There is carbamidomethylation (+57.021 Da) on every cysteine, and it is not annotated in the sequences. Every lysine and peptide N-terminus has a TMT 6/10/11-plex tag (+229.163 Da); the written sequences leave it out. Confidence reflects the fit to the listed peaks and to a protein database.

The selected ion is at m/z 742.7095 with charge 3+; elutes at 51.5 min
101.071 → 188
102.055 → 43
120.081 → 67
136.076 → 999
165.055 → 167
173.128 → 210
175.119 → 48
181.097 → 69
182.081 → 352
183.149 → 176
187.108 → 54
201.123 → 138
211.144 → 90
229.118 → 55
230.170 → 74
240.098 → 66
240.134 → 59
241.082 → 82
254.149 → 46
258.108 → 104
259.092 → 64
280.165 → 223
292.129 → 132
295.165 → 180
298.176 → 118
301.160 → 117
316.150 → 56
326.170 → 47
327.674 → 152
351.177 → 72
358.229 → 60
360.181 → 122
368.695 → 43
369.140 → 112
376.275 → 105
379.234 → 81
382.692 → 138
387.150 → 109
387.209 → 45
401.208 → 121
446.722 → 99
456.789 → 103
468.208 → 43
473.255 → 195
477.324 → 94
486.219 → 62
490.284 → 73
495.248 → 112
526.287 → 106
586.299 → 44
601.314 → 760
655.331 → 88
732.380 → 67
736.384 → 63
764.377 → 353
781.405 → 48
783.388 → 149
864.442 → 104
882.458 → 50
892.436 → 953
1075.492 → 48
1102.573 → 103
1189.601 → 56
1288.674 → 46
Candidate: QDQYQPLSVEEQVASLY (very strong)
Mods: only the fixed ones
Chemical formula: C96[13C]4H153N22[15N]O34
Mass error: +0.5 ppm
Share of listed intensity explained: 73%
Cleavages seen: 10 of 16
Protein match: ATP synthase subunit alpha (atpA, A0A6P1ZNI9)
Residues: 422-438
What each peak is:
imm Q	101.071
imm E	102.055
imm Y	136.076
int LS-CO	173.128
y_1	182.081
int PL-CO	183.149
int SV	187.108
int LS	201.123
int PL	211.144
int VE	229.118
whole tag	230.170
int EQ-H2O	240.098
int EE-H2O	241.082
int EQ	258.108
int EE	259.092
int PLS-H2O	280.165
int QY	292.129
y_2	295.165
int PLS	298.176
int SVE	316.150
b_1	358.229
int EEQ-H2O	369.140
int EEQ	387.150
b_2	473.255
int VEEQ	486.219
int PLSVE	526.287
b_3	601.314
int PLSVEE	655.331
a_4	736.384
b_4	764.377
a_5	864.442
b_5	892.436
b_7	1102.573
b_8	1189.601
b_9	1288.674

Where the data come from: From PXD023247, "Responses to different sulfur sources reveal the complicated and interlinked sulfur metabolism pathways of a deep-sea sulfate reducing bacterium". This sample is of Oceanidesulfovibrio marinus origin. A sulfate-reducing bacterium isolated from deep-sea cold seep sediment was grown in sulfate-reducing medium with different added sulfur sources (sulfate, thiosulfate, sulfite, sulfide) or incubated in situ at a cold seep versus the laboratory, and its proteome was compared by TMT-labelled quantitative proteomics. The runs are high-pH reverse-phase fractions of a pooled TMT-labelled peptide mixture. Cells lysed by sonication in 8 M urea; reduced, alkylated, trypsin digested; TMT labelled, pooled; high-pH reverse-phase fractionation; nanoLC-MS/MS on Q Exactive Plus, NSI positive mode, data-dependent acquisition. Conditions of this sample: run type: fraction series; strain: CS1; material: cells. Proteins were proteolysed with trypsin. Instrument and fragmentation method: Q Exactive Plus, HCD.